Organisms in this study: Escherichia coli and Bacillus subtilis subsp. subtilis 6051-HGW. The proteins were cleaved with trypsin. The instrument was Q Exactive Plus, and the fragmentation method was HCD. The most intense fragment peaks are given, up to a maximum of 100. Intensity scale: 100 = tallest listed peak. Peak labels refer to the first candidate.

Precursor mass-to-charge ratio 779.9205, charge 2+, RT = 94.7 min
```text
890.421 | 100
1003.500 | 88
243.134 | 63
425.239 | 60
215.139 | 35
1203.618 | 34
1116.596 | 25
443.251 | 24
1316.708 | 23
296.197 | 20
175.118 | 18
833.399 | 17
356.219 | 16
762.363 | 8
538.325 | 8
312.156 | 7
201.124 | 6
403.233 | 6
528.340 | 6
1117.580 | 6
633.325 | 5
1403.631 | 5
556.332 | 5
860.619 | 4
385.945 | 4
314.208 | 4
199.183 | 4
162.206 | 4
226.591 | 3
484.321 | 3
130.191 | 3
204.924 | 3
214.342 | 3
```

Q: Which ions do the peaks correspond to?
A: y1 = 175.118; y3 = 403.233; y5 = 633.325; y6 = 762.363; y7 = 833.399; y8 = 890.421; y9 = 1003.500; y10 = 1116.596; y11 = 1203.618; y12 = 1316.708; b2 = 243.134; b3 = 356.219; b4 = 443.251; b5 = 556.332; b4-H2O = 425.239; b5-H2O = 538.325; a2 = 215.139; a5 = 528.340; LS internal = 201.124; LSI-H2O internal = 296.197; LSI internal = 314.208

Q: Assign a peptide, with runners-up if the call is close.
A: IELSIIGAETELDR 0.99